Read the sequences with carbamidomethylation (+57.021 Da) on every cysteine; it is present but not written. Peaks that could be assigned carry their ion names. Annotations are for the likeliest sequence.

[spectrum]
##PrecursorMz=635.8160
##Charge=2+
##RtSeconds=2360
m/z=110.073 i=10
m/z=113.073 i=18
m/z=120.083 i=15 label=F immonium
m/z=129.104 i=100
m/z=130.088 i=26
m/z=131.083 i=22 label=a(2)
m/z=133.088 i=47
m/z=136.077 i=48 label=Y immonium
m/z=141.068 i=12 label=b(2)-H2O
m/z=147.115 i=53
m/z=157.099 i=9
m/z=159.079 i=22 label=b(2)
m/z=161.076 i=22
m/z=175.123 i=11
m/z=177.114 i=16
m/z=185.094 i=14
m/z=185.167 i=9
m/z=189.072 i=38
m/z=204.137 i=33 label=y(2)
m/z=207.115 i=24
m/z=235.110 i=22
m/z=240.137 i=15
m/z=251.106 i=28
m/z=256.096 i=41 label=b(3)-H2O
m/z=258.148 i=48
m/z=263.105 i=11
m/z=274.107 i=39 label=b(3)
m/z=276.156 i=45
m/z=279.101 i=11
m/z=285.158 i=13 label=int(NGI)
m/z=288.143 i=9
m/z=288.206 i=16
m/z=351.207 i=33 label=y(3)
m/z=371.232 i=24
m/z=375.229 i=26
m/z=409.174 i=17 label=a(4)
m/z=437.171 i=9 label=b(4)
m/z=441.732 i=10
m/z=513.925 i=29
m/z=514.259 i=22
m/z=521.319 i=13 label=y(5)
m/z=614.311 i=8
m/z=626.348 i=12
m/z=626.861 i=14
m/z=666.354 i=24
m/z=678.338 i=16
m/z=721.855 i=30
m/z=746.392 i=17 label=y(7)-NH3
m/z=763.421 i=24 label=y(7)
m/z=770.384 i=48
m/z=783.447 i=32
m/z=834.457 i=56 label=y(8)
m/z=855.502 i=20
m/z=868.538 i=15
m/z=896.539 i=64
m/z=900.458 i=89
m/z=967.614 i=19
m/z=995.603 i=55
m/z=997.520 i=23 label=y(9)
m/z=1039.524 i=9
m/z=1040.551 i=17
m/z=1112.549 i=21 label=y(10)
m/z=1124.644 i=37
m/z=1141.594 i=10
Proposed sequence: ASDYAQNGIFKG
Estimated confidence: almost certain
Chemical formula: C56H83N15O19
Calculated mass: 1269.5990 Da
Matched intensity: 27%
Backbone bonds with an ion: 7 of 11
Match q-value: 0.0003
From protein: Tautomerase (CKN69_08835, A0A4R9CJ71)
Residues: 48-59
Order taken from the database: A1-S2, Q6-N7, G8-I9, K11-G12

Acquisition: Conditions of this sample: material: bacterial cells; medium: meat simulation medium; time: exponential growth phase. The proteins were cleaved with trypsin. Fragment spectra were generated by HCD and measured on Q Exactive HF-X.